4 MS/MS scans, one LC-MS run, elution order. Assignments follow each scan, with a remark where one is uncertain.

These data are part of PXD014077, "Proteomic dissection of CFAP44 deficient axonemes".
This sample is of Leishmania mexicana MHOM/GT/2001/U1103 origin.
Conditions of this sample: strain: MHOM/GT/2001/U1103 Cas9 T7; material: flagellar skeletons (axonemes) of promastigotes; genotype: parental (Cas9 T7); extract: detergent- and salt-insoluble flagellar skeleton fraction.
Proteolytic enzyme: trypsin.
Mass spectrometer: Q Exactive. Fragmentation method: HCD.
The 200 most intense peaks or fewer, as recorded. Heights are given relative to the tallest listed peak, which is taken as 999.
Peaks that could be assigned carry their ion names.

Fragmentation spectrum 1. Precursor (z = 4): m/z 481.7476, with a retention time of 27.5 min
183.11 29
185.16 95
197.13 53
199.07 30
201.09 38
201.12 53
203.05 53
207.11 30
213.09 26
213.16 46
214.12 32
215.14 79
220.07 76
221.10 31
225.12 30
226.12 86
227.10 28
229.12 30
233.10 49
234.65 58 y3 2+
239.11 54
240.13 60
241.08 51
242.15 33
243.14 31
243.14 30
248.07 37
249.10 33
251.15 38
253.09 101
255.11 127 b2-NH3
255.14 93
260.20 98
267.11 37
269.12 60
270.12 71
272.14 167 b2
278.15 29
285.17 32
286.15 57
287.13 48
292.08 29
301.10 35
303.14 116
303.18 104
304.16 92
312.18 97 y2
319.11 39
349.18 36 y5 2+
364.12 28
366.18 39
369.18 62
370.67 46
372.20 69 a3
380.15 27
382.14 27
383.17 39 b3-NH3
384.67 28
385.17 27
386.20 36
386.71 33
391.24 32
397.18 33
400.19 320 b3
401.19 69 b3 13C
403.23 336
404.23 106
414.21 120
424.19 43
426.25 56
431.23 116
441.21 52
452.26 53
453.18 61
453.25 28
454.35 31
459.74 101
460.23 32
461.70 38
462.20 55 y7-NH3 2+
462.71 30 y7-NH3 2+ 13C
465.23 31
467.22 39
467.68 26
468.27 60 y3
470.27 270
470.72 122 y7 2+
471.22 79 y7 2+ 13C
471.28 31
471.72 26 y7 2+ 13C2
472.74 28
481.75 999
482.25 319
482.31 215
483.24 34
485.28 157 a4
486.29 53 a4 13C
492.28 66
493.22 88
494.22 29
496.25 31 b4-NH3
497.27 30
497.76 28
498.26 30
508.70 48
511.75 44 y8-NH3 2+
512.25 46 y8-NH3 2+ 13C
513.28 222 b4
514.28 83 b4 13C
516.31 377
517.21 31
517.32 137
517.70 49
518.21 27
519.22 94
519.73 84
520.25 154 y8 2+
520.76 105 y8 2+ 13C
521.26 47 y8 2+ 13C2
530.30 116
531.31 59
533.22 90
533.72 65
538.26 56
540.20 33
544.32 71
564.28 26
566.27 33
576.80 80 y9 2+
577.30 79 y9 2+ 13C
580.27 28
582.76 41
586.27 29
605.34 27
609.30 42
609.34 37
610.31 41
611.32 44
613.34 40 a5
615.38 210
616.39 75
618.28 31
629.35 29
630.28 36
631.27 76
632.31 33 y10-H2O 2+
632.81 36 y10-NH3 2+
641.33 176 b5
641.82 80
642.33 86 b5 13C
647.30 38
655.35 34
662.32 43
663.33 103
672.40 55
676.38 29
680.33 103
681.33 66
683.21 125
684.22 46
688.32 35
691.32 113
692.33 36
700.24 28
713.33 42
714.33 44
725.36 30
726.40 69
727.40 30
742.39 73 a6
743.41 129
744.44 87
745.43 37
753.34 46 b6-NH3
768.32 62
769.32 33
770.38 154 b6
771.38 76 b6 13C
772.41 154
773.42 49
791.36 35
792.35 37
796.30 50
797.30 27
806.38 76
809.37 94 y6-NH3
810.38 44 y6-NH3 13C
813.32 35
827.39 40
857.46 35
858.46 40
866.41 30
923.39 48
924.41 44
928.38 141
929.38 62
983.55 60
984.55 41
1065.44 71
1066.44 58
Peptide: DRQLQELVNENDRHR selected as M+2
Confidence in the match: near certain
Lower-ranked matches: n/a
Calculated monoisotopic mass: 1920.9514 Da | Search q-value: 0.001 | Residues the ladder does not order: D1-R2, N9-E10, N11-D12, H14-R15

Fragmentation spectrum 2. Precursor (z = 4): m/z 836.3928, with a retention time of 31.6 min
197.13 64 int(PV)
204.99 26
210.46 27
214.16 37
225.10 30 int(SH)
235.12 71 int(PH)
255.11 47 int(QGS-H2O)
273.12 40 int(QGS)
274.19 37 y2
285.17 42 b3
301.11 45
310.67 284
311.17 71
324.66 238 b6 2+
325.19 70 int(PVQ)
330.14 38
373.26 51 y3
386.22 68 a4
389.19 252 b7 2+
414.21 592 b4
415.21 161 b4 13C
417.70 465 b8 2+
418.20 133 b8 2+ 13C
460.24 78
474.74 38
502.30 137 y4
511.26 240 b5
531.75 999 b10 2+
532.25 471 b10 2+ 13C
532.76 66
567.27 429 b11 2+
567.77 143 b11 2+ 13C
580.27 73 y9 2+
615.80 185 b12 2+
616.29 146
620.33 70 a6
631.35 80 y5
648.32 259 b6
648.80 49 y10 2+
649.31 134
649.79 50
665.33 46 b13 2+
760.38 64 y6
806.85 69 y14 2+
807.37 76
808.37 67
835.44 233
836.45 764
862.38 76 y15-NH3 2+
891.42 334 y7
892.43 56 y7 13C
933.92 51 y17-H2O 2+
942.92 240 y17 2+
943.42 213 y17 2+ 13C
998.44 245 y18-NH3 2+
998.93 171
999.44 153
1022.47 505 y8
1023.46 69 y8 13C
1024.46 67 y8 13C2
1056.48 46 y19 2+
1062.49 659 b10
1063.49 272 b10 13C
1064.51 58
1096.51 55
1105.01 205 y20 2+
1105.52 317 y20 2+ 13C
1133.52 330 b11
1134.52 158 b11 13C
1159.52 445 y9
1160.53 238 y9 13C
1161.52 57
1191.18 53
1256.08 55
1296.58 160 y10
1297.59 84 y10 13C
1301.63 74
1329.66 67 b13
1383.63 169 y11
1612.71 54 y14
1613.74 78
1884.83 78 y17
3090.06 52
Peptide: RAGEPHEGLDAPVQGSQGTASHHMMEEEVVR selected as M+1
Confidence in the match: near certain
Lower-ranked matches: n/a
Calculated monoisotopic mass: 3340.5313 Da | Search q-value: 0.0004 | Residues the ladder does not order: R1-G3, L9-D10, G15-Q17, G18-A20, V30-R31

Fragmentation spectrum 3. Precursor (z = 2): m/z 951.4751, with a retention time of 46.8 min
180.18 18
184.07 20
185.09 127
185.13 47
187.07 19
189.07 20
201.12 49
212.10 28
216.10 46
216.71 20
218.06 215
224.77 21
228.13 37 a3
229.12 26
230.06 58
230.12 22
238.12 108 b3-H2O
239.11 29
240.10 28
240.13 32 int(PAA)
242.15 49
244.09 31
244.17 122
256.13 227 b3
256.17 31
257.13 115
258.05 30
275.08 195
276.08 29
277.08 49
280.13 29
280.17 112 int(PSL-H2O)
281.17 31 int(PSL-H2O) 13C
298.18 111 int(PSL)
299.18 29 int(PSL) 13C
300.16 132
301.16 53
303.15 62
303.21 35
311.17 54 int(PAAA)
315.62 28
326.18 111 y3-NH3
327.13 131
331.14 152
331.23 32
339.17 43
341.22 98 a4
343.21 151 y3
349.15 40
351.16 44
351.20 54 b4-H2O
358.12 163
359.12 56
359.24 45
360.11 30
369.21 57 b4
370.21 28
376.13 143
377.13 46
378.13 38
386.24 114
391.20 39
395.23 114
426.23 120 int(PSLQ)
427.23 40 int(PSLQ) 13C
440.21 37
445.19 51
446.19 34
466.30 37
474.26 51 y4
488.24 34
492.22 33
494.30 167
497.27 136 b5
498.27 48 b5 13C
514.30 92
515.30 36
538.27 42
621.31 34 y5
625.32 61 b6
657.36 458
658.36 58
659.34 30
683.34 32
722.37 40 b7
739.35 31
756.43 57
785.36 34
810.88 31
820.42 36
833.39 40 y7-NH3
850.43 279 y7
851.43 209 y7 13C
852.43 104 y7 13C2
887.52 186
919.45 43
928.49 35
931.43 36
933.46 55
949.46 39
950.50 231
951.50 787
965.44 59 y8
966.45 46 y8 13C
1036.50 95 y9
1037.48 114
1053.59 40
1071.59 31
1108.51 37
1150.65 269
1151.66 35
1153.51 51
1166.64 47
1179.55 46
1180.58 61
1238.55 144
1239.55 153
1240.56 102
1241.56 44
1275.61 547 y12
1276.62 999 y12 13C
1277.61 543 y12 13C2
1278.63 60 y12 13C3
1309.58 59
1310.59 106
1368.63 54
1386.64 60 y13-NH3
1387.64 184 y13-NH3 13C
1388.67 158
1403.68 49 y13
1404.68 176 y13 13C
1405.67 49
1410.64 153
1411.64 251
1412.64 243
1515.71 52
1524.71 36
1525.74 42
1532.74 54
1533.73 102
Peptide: APSLQQPAAADQTFMPAR selected as M+2
Confidence in the match: near certain
Lower-ranked matches: n/a
Calculated monoisotopic mass: 1898.9309 Da | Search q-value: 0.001 | Residues the ladder does not order: A1-S3, Q12-T13, P16-R18

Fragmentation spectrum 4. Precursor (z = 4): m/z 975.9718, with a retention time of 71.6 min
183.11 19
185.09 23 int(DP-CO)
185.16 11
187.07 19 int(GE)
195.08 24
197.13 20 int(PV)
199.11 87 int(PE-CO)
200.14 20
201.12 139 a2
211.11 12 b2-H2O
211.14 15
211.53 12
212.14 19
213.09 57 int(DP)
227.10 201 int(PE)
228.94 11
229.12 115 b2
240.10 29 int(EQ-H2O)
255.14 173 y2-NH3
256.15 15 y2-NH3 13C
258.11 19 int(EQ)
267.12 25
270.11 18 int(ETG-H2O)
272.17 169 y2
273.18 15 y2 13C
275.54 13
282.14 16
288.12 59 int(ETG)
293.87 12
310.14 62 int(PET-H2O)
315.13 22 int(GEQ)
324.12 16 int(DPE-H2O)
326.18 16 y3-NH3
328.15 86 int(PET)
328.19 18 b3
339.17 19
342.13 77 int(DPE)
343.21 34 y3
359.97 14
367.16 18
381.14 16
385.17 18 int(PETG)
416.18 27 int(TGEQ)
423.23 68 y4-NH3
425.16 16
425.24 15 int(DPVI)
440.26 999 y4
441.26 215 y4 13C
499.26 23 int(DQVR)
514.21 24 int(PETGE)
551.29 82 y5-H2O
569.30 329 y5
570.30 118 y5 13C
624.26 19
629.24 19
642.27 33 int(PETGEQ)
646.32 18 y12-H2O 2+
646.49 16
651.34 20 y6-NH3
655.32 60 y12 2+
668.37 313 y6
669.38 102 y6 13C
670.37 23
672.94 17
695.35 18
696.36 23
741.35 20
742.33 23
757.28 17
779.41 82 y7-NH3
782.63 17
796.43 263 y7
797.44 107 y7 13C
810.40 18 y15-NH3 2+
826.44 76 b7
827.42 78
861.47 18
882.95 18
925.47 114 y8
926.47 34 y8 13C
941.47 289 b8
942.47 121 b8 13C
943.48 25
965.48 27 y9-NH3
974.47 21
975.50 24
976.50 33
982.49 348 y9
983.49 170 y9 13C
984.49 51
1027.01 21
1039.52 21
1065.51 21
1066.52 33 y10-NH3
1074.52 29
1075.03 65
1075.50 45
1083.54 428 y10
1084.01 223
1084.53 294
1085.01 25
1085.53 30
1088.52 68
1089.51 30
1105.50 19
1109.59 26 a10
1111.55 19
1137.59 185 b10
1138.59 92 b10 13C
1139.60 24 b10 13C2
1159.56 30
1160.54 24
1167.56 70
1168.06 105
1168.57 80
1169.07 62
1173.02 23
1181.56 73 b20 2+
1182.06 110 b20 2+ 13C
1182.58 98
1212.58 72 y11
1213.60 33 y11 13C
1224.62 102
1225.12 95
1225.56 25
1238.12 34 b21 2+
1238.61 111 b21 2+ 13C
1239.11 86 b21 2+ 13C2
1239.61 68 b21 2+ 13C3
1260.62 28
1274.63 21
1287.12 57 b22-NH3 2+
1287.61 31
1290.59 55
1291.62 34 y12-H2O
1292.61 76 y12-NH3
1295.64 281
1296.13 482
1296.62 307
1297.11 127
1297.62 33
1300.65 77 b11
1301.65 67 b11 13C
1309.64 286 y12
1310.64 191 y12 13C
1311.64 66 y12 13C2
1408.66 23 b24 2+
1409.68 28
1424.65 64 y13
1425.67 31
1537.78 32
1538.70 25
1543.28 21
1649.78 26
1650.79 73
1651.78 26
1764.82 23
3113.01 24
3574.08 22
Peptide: DLVDQVRDPVYMANFMRDPVIDPETGEQVEPAPR selected as M+2
Confidence in the match: likely
Lower-ranked matches: DLVDQVRDPVYMAN(+0.98)FMRDPVIDPETGEQVEPAPR selected as M+1 [long shot]
The extra dalton could be deamidation or an isotope peak.